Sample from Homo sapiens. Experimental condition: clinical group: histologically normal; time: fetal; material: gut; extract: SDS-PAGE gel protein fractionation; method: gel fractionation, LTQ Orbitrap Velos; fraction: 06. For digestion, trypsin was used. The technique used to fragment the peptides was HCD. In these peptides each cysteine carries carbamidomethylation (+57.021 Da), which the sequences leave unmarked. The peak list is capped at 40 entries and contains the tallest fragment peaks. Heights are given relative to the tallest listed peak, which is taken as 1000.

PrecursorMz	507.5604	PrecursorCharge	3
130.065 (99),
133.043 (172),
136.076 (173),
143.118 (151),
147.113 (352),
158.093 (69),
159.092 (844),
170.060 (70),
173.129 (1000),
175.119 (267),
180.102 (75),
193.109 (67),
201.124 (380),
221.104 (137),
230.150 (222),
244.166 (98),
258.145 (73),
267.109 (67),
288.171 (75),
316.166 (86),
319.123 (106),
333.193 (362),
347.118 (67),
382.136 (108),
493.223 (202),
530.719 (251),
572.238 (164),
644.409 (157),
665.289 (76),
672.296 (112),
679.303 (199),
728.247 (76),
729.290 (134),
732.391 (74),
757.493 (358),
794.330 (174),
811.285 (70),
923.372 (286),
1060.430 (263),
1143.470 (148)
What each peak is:
- y1 +K, 147.113
- y2 +W, 333.193
- y3 +C, 493.223
- y4 +W, 679.303
- y5 +D, 794.330
- y6 +E, 923.372
- y7 +H, 1060.430
- y7++, 530.719
- b2 +IS, 201.124
- y2-NH3, 316.166
- y8-CH4SO, 1143.470
- a2, 173.129
- int(HE), 267.109
- int(WC-CO), 319.123
- int(WC), 347.118
- int(HED), 382.136
- Imm-C(cam), 133.043
- Imm-W, 159.092
Ranking:
  ISIM(ox)HEDWCWK [very strong, 99%]
Modified residues: oxidation on M4 | Theoretical neutral mass: 1519.6588 Da | Error: +0.4 ppm | Share of listed intensity explained: 64% | Bond coverage: 8 of 10 | Measured neutral mass: 1519.659 Da